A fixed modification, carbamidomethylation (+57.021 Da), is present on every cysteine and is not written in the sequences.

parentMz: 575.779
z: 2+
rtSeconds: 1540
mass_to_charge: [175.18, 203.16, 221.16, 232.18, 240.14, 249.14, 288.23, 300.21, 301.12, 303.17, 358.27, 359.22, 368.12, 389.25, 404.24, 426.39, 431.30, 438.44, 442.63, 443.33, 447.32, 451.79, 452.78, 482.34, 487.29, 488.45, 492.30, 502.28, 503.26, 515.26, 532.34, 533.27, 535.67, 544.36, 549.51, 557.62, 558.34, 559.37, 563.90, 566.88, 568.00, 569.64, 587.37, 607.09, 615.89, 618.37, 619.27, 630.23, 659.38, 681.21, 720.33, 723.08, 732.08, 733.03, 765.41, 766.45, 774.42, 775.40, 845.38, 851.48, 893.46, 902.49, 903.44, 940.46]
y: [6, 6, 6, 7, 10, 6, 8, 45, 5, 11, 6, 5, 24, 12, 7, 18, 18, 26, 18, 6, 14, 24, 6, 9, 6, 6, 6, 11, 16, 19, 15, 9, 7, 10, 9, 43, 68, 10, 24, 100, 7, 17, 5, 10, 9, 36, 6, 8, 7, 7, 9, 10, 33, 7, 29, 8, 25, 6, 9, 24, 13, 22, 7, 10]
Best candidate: FTQDDIQAGR, confident
Molecular formula: C48H75N15O18
Theoretical neutral mass: 1149.5415 Da
Intensity explained: 29%
Bond coverage: 9 of 9
Protein match: Chondroitin sulfate proteoglycan 4 (CSPG4, Q6UVK1)
Residues: 847-856
Species: Homo sapiens
Peak assignments: 175.18 [y(1)]; 221.16 [a(2)]; 232.18 [y(2)]; 249.14 [b(2)]; 303.17 [y(3)]; 431.30 [y(4)]; 451.79 [y(8) 2+]; 492.30 [b(4)]; 502.28 [y(9) 2+]; 544.36 [y(5)]; 566.88 [parent-H2O 2+]; 607.09 [b(5)]; 659.38 [y(6)]; 720.33 [b(6)]; 774.42 [y(7)]; 775.40 [y(7) 13C]; 902.49 [y(8)]; 903.44 [y(8) 13C]

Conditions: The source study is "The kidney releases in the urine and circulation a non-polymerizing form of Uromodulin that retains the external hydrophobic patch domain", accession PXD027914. Biological source: Homo sapiens. Conditions of this sample: method: Orbitrap Fusion Lumos, trypsin digest, CID. Peptides were generated by digestion with trypsin. Tandem mass spectra were obtained by CID. The fragment scans are low resolution (about ±0.5 m/z).